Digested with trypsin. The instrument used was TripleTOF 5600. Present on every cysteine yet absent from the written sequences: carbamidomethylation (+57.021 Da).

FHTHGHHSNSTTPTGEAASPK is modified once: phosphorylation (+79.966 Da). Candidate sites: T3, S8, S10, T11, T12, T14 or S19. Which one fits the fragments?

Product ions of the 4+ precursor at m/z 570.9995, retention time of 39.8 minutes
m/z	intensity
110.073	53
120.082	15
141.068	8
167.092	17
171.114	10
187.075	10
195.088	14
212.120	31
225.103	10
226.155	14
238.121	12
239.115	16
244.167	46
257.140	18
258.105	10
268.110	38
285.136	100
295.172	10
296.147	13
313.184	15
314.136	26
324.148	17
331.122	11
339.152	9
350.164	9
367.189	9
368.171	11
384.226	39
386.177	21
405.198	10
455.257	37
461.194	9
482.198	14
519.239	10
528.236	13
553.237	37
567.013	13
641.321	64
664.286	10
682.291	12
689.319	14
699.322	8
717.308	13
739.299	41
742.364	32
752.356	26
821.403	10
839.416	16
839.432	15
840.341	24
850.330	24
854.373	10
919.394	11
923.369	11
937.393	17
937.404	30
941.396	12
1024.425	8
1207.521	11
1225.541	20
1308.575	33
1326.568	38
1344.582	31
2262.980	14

Placement on S19 fits y4 at 482.198, y5 at 553.237 and y7 at 739.299; placement on T14 does not. A fit to y5 at 553.237, y7 at 739.299 and b12 at 1344.582 is obtained with S19 and not with T12. When tested against y5 at 553.237, y7 at 739.299 and b12 at 1344.582, the placement at S19 holds and the placement at T11 does not. The modification is located at S19, i.e. FHTHGHHSNSTTPTGEAAS[+79.9663]PK.

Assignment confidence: firm
Assigned peaks:
* 285.136 = b2
* 641.321 = y7-H3PO4
* 110.073 = immonium H
* 244.167 = y2
* 739.299 = y7
* 384.226 = y4-H3PO4
* 1326.568 = b12-H2O
* 553.237 = y5
* 455.257 = y5-H3PO4
* 742.364 = y8-H3PO4
* 1344.582 = b12
* 937.404 = y9
* 840.341 = y8
* 386.177 = b3
* 1225.541 = b11-H2O
* 257.140 = a2
* 167.092 = HG-CO internal
* 239.115 = HT internal
* 313.184 = y3-H3PO4
* 839.432 = y9-H3PO4
* 120.082 = immonium F
* 482.198 = y4
* 226.155 = y2-H2O
* 195.088 = HG internal
* 689.319 = a6
* 717.308 = b6
* 528.236 = b9²⁺
* 682.291 = y6
* 941.396 = b8
* 368.171 = b3-H2O
* 919.394 = y9-H2O
* 854.373 = b7
* 664.286 = b12-NH3²⁺
* 350.164 = b6-H2O²⁺
* 699.322 = b6-H2O